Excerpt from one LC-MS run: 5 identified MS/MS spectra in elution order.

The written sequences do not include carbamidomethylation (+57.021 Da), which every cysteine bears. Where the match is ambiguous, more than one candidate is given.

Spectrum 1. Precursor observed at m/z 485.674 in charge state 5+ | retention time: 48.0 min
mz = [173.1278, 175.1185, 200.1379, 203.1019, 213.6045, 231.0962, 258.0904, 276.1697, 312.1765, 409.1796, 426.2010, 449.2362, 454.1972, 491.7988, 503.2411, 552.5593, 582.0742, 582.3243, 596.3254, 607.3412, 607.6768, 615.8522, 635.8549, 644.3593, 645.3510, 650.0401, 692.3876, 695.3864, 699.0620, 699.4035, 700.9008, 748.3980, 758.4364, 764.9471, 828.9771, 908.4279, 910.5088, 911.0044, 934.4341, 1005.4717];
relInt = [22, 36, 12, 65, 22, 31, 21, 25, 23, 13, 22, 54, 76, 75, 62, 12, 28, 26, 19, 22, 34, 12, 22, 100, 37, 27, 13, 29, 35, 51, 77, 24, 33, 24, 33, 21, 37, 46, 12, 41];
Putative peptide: VTEFKYGAKLGTVIRKWNGEK (90%)
Molecular formula: C112H178N30O30; Share of listed intensity explained: 35%
What each peak is: y10++ (615.85), y11++ +G (644.36), y12++ +L (700.90), y13++ +K (764.95), y15++ +GA (828.98), y16++ +Y (910.51), y16+++ (607.34), y17+++ +K (650.04), y18+++ +F (699.06), y12-NH3++ (692.39), a2 (173.13), y16+++ isotope (607.68), y16++ isotope (911.00)

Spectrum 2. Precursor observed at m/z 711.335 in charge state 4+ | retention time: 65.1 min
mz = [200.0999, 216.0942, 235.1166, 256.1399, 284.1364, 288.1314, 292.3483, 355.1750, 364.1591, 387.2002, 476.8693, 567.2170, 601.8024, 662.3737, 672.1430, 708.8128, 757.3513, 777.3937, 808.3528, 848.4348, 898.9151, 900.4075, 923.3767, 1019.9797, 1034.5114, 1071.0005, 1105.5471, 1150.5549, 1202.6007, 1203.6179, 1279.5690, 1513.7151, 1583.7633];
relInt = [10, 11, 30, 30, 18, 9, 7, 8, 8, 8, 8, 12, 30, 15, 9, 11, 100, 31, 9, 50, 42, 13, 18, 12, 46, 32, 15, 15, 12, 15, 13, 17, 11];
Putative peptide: SGAQ(deam)ATWTELPWPHEKVDGALCMEK (85%); other (15%)
Molecular formula: C125H188N32O40S2; Share of listed intensity explained: 40%
What each peak is: y4 (567.22), y7 +GAL (808.35), y8 +D (923.38), y10 +KV (1150.55), y11 +E (1279.57), y12++ +H (708.81), y13 +P (1513.72), y13++ (757.35), y15++ +PW (898.92), y17++ +EL (1019.98), b3 +SGA (216.09), PHE internal (364.16)

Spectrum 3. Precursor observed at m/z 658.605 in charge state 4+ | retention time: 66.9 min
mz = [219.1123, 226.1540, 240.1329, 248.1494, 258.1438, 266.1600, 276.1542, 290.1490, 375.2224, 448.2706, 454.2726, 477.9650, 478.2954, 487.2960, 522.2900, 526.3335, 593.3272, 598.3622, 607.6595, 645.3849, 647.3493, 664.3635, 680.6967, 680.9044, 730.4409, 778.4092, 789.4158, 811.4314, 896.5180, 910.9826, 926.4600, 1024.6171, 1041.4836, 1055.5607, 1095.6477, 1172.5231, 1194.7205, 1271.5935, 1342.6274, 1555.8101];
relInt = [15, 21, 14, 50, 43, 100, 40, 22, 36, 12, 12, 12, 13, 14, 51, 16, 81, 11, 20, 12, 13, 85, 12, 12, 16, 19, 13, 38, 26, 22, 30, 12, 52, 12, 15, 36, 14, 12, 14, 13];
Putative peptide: HKPKATKEQLKAVMDDFAAFVEK (99%)
Molecular formula: C119H191N31O34S; Share of listed intensity explained: 82%
What each peak is: y2 +EK (276.15), y3 +V (375.22), y4 +F (522.29), y5 +A (593.33), y6 +A (664.36), y7 +F (811.43), y8 +D (926.46), y9 +D (1041.48), y10 +M (1172.52), y11 +V (1271.59), y12 +A (1342.63), y21+++ (789.42), b2 +HK (266.16), b11++ (645.38), b12++ +A (680.90), b12+++ (454.27), b13++ +V (730.44), b13+++ (487.30), b16++ +MDD (910.98), b16+++ (607.66), b19++ +FAA (1055.56), y2-H2O (258.14), b2-H2O (248.15), FA internal (219.11), KP internal (226.15), FAA internal (290.15), PKATK internal (526.33)

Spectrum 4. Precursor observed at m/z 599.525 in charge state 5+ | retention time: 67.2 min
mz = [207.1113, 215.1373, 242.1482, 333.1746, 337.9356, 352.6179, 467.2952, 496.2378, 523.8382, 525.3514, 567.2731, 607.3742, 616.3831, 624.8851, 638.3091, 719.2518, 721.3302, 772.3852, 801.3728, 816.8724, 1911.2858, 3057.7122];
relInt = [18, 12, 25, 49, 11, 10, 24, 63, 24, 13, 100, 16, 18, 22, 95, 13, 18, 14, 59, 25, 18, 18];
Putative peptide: LQLKHLSLLTTLSNRVCSQYAAYGEK (90%)
Molecular formula: C132H217N37O40S; Share of listed intensity explained: 75%
What each peak is: y3 +GEK (333.17), y4 +Y (496.24), y5 +A (567.27), y6 +A (638.31), y7 +Y (801.37), y14++ (816.87), b2 +LQ (242.15), b8++ (467.30), b9++ +L (523.84), b11++ +TT (624.89), LT internal (215.14)

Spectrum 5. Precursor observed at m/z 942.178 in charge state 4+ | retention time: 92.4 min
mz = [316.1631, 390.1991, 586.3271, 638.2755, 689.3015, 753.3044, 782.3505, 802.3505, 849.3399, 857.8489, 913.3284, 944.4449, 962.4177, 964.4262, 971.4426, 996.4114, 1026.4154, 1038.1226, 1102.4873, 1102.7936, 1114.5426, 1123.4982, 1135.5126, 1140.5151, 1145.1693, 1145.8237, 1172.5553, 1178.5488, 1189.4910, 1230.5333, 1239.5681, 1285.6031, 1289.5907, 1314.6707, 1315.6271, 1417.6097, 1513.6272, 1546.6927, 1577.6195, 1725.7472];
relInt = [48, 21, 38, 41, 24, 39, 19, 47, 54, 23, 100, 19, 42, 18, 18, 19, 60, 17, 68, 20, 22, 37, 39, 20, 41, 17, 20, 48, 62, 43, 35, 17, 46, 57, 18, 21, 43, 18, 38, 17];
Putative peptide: FSVQMFRFAGNYDLVYLHCEVYLCDTM(ox)NEK (90%)
Molecular formula: C168H245N41O50S4; Share of listed intensity explained: 52%
What each peak is: y3 +NEK (390.20), y5 +TM(ox) (638.28), y6 +D (753.30), y7 +C (913.33), y8 +L (1026.42), y9 +Y (1189.49), y11 +EV (1417.61), y12 +C (1577.62), y13++ +H (857.85), b9 (1114.54), b11 +GN (1285.60), b13++ +YD (782.35), b20++ (1239.57), y6-CH4SO (689.30), y8-CH4SO (962.42), y12-CH4SO (1513.63), y13-NH3++ (849.34), b3-H2O (316.16), b13-NH3 (1546.69)

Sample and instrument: The analysed material came from Homo sapiens. Conditions of this sample: material: urine; method: MStern blot, Q Exactive, 75 min gradient, DDA. Proteins were subjected to digestion with trypsin. Precursor fragmentation: HCD.